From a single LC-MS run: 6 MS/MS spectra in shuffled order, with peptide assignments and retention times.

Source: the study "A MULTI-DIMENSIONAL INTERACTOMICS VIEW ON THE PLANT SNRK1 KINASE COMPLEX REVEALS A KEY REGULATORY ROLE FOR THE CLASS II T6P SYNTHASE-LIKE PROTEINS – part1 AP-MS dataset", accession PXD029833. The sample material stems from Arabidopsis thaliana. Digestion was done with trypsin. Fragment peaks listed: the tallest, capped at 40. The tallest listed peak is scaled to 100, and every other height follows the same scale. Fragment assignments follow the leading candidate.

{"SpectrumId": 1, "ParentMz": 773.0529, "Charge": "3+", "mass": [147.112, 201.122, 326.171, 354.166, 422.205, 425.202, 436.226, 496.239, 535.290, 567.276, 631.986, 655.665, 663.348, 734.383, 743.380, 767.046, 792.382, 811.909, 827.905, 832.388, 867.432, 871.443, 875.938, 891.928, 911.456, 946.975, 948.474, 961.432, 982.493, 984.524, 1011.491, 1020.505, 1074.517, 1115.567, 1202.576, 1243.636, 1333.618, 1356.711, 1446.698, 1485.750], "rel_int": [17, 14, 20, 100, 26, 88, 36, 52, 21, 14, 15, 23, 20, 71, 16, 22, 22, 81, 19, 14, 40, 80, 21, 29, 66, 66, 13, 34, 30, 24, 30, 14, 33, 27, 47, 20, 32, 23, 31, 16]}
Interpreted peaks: 147.112 is y1, 326.171 is a3, 354.166 is b3, 422.205 is y4, 425.202 is b4, 436.226 is y8++, 496.239 is b5, 535.290 is y5, 567.276 is b6, 663.348 is y6, 734.383 is y7, 743.380 is y13++, 767.046 is p-H2O+++, 792.382 is b14++, 811.909 is y14++, 827.905 is b15++, 832.388 is b8, 867.432 is y15-NH3++, 871.443 is y8, 875.938 is y15++, 891.928 is b16++, 911.456 is y16++, 946.975 is y17++, 948.474 is b17++, 961.432 is b9, 982.493 is y18++, 984.524 is y9, 1011.491 is b19-H2O++, 1020.505 is b19++, 1074.517 is b10, 1115.567 is y10, 1202.576 is b11, 1243.636 is y11, 1333.618 is b12, 1356.711 is y12, 1446.698 is b13, 1485.750 is y13
Rank 1: [Gln->pyro-Glu]-QELAAAQHEIQMLHAQIGSMK
P(correct): 0.99
Elution time: 43.6 minutes

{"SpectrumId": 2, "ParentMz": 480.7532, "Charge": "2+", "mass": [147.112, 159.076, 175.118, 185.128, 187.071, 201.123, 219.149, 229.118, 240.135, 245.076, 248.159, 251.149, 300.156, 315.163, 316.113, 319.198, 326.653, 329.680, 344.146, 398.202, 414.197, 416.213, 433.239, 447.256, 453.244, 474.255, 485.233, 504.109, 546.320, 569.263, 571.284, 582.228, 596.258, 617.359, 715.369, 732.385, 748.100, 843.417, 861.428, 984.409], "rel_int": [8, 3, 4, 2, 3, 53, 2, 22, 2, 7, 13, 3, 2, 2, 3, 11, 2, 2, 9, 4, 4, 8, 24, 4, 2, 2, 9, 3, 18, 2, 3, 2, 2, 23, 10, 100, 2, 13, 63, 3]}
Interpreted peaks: 147.112 is y1, 159.076 is internal DA-CO, 185.128 is internal AL, 187.071 is internal DA, 201.123 is a2, 229.118 is b2, 245.076 is internal ED, 248.159 is y2, 300.156 is internal DAL, 316.113 is internal EDA, 319.198 is y3, 344.146 is b3, 414.197 is internal DALN, 416.213 is y4-NH3, 433.239 is y4, 546.320 is y5, 617.359 is y6, 732.385 is y7, 843.417 is y8-H2O, 861.428 is y8
Rank 1: VEDALNATK
P(correct): 0.99
Elution time: 30.9 minutes

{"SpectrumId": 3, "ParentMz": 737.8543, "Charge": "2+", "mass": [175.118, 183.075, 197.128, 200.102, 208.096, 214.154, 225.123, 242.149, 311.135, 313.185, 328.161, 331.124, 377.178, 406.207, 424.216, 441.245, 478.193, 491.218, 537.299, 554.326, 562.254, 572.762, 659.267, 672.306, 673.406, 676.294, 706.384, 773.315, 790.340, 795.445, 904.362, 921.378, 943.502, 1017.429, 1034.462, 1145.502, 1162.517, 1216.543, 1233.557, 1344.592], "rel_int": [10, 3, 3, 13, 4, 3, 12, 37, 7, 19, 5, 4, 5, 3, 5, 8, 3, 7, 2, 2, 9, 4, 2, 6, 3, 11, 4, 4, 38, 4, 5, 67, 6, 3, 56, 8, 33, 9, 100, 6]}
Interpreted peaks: 175.118 is y1, 200.102 is internal QA, 214.154 is a2, 225.123 is b2-NH3, 242.149 is b2, 313.185 is b3, 328.161 is internal QAQ, 377.178 is y3, 424.216 is b4-NH3, 441.245 is b4, 491.218 is y4, 537.299 is b5-NH3, 554.326 is b5, 562.254 is y5, 572.762 is y10-H2O++, 659.267 is y6-NH3, 672.306 is y12-H2O++, 676.294 is y6, 773.315 is y7-NH3, 790.340 is y7, 921.378 is y8, 1017.429 is y9-NH3, 1034.462 is y9, 1145.502 is y10-NH3, 1162.517 is y10, 1233.557 is y11, 1344.592 is y12-NH3
Rank 1: LQAQLMNNANSDR
P(correct): 0.99
Elution time: 34.5 minutes

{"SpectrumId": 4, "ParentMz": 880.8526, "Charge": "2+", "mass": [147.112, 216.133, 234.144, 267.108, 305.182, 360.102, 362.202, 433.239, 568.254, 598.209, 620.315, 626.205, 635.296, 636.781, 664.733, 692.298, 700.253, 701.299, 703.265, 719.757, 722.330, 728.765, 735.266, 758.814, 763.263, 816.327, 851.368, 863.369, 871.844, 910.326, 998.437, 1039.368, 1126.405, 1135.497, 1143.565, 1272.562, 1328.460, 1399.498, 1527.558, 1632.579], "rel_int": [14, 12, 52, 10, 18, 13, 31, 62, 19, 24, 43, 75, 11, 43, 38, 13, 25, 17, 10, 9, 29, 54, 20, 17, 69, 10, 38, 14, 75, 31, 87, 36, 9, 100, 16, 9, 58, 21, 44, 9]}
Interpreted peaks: 147.112 is y1, 216.133 is y2-H2O, 234.144 is y2, 267.108 is internal EH, 305.182 is y3, 360.102 is b3, 362.202 is y4, 433.239 is y5, 568.254 is y11++, 598.209 is b10-H2O++, 626.205 is b5, 635.296 is y7, 636.781 is y12++, 664.733 is b11++, 692.298 is y13-H2O++, 700.253 is b12++, 701.299 is y13++, 719.757 is b13-H2O++, 722.330 is y8, 728.765 is b13++, 735.266 is a6, 758.814 is y14++, 763.263 is b6, 816.327 is y15++, 851.368 is y9, 871.844 is p-H2O++, 910.326 is b7, 998.437 is y10, 1039.368 is b8, 1126.405 is b9, 1135.497 is y11, 1272.562 is y12, 1328.460 is b11, 1399.498 is b12, 1527.558 is b14
Rank 1: [Acetyl]-SDDEHHFESSDAGASK
P(correct): 0.99
Elution time: 29.5 minutes

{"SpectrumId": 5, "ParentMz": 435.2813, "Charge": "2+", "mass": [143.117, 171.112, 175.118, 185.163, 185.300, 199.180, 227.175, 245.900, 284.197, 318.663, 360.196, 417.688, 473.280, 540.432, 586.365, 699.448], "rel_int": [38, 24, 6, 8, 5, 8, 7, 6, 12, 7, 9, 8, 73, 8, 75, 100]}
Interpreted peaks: 143.117 is a2, 171.112 is b2, 175.118 is y1, 199.180 is internal IL-CO, 227.175 is internal IL, 284.197 is b3, 360.196 is y3, 473.280 is y4, 586.365 is y5, 699.448 is y6
Rank 1: AVILLQGR
P(correct): 0.99
Elution time: 39.6 minutes

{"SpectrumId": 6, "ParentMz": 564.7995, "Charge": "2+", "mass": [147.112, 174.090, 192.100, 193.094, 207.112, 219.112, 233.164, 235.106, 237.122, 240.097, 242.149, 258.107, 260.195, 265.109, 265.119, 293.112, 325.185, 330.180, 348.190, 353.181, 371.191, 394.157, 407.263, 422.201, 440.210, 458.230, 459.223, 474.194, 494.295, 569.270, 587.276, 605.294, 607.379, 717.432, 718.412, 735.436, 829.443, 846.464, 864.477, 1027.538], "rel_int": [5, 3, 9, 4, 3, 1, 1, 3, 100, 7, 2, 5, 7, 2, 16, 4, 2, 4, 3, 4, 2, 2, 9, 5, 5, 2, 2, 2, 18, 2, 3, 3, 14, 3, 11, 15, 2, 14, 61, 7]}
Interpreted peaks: 147.112 is y1, 207.112 is internal SF-CO, 235.106 is internal SF, 237.122 is a2, 240.097 is internal EQ-H2O, 242.149 is internal QL, 258.107 is internal EQ, 260.195 is y2, 265.119 is b2, 293.112 is internal YE, 330.180 is internal LSF-H2O, 348.190 is internal LSF, 353.181 is internal EQL-H2O, 371.191 is internal EQL, 394.157 is b3, 407.263 is y3, 494.295 is y4, 607.379 is y5, 717.432 is y6-H2O, 718.412 is y6-NH3, 735.436 is y6, 846.464 is y7-H2O, 864.477 is y7, 1027.538 is y8
Rank 1: TYEQLSFLK
P(correct): 0.99
Elution time: 41.9 minutes